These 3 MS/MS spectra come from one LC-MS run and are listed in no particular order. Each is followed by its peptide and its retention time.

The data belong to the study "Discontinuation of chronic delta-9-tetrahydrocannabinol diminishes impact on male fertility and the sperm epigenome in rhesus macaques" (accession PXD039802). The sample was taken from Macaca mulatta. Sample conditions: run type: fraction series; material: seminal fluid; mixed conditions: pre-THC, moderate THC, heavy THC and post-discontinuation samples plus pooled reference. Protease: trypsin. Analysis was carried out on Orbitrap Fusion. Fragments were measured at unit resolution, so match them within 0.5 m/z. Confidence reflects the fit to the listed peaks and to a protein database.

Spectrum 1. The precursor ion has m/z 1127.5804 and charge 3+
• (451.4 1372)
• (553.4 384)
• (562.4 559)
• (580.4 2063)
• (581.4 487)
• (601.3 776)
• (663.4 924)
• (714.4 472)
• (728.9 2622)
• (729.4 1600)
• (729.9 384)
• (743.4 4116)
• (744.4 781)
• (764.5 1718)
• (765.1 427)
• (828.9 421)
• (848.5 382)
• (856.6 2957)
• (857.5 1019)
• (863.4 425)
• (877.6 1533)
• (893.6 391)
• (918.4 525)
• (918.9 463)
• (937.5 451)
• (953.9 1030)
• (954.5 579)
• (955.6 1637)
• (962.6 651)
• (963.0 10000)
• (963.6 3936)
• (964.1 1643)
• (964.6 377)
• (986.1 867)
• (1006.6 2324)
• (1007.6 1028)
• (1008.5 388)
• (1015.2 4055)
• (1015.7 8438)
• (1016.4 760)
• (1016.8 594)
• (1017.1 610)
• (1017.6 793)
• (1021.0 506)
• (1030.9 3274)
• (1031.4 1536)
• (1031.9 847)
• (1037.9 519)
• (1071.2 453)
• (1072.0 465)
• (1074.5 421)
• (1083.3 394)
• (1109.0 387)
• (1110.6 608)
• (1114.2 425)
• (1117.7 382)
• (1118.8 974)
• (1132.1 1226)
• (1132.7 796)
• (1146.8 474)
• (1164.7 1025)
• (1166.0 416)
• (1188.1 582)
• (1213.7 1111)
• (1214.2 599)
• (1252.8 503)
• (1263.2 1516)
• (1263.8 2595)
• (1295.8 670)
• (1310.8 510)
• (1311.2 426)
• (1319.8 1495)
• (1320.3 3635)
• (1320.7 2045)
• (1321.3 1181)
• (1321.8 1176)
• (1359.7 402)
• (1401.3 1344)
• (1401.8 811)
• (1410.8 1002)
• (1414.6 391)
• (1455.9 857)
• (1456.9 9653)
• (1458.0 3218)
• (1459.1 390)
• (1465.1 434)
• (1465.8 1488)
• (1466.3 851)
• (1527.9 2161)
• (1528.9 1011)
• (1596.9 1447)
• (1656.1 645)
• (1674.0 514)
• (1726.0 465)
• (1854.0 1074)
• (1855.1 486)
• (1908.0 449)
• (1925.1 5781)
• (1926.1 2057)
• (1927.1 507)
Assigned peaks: 451.4 -> y1, 580.4 -> y2, 743.4 -> y3, 856.6 -> y4, 955.6 -> y5, 1118.8 -> y6, 1456.9 -> y9, 728.9 -> y9++, 1527.9 -> y10, 1656.1 -> y11, 986.1 -> y14++, 1109.0 -> y16++, 1188.1 -> y18++, 1252.8 -> y19++, 663.4 -> b4, 764.5 -> b5, 877.6 -> b6, 1006.6 -> b7, 1164.7 -> b9, 1295.8 -> b10, 1410.8 -> b11, 1596.9 -> b13, 1726.0 -> b14, 863.4 -> b14++, 1854.0 -> b15, 1925.1 -> b16, 963.0 -> b16++, 1132.1 -> b19++, 1263.2 -> b21++, 1319.8 -> b22++, 1401.3 -> b23++, 1465.8 -> b24++, 562.4 -> y2-H2O, 1146.8 -> b9-H2O, 953.9 -> b16-H2O++, 1310.8 -> b22-H2O++, 1213.7 -> b20++ or y7-H2O, 581.4 -> y2 isotope, 744.4 -> y3 isotope, 857.5 -> y4 isotope, 1007.6 -> b7 isotope, 1458.0 -> y9 isotope, 1528.9 -> y10 isotope, 1855.1 -> b15 isotope, 1926.1 -> b16 isotope
Top candidate: [+304.2071]-SSLATLEGTMDGEEQAPQLYVLYEK[+304.2071] 0.99
tR = 113.7 min

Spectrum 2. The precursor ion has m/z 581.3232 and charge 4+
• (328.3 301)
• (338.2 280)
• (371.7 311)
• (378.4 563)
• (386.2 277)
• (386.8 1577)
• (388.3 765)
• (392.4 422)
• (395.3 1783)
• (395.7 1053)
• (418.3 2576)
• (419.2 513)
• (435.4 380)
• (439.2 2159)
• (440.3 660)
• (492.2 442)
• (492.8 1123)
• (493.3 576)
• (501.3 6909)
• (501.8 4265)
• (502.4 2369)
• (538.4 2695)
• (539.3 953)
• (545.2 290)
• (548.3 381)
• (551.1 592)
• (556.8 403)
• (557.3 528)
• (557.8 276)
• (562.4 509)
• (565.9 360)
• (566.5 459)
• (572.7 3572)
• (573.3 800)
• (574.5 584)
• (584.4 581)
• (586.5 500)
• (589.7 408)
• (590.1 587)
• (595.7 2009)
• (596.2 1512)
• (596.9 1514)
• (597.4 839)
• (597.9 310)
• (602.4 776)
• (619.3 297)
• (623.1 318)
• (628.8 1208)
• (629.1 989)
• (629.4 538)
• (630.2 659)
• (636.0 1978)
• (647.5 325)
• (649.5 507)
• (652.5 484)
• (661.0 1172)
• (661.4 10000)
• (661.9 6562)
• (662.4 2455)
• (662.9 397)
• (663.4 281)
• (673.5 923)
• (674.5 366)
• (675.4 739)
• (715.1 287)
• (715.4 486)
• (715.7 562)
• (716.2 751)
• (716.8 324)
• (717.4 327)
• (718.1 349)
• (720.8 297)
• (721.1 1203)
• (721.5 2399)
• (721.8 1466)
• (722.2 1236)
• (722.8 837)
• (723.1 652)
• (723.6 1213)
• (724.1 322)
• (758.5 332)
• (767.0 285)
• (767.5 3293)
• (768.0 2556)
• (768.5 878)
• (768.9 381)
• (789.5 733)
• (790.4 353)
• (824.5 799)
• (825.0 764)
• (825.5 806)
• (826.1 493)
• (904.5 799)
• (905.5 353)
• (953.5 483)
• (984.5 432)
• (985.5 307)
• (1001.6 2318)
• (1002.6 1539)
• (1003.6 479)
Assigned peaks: 439.2 -> y3, 538.4 -> y4, 675.4 -> y5, 789.5 -> y6, 395.3 -> y6++, 1001.6 -> y8, 501.3 -> y8++, 825.5 -> y11++, 636.0 -> y14+++, 418.3 -> b1, 602.4 -> b3, 673.5 -> b4, 661.4 -> b7++, 767.5 -> b9++, 419.2 -> b1 isotope, 440.3 -> y3 isotope, 539.3 -> y4 isotope, 674.5 -> b4 isotope, 790.4 -> y6 isotope, 1002.6 -> y8 isotope
Top candidate: [+304.2071]-LPSASK[+304.2071]EPDNHVYTR 0.99
tR = 49.7 min

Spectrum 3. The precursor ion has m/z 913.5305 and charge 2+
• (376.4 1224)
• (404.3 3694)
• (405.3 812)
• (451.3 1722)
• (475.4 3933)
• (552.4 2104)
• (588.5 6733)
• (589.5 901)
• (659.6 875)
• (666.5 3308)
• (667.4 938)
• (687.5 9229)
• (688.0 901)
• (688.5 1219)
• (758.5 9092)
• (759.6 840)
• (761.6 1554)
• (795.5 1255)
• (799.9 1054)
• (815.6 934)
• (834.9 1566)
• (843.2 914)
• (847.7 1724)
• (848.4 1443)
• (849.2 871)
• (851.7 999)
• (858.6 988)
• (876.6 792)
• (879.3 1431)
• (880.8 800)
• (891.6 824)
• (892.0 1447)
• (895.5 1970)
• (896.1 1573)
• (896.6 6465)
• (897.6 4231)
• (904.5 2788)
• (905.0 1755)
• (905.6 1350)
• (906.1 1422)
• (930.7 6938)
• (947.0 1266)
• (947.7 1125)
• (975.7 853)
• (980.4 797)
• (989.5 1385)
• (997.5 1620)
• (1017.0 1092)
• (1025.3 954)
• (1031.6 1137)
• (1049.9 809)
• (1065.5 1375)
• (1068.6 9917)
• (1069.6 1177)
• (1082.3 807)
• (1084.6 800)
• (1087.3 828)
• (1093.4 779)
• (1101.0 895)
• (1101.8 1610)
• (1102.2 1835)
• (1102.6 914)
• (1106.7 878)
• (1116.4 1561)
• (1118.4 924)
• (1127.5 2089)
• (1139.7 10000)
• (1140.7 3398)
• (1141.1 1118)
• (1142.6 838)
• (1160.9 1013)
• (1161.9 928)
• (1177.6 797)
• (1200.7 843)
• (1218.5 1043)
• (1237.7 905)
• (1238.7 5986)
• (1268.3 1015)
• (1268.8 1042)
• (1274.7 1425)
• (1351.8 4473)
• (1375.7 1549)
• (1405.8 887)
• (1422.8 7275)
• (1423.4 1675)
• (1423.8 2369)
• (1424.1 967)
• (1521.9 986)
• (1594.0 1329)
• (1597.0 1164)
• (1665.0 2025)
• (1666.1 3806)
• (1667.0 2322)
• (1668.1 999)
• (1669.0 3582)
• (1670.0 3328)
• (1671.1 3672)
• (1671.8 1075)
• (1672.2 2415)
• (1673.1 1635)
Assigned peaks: 451.3 -> y1, 552.4 -> y2, 666.5 -> y3, 795.5 -> y4, 896.6 -> y5, 1068.6 -> y7, 1139.7 -> y8, 1238.7 -> y9, 1351.8 -> y10, 1422.8 -> y11, 404.3 -> b1, 475.4 -> b2, 588.5 -> b3, 687.5 -> b4, 758.5 -> b5, 815.6 -> b6, 930.7 -> b7, 1031.6 -> b8, 1274.7 -> b10, 1375.7 -> b11, 1405.8 -> y11-NH3, 376.4 -> a1, 659.6 -> a4, 904.5 -> prec-H2O++, 405.3 -> b1 isotope, 589.5 -> b3 isotope, 667.4 -> y3 isotope, 759.6 -> b5 isotope, 897.6 -> y5 isotope, 1069.6 -> y7 isotope, 1140.7 -> y8 isotope
Top candidate: [+304.2071]-VALVAGDTENTK[+304.2071] 0.99
tR = 65.4 min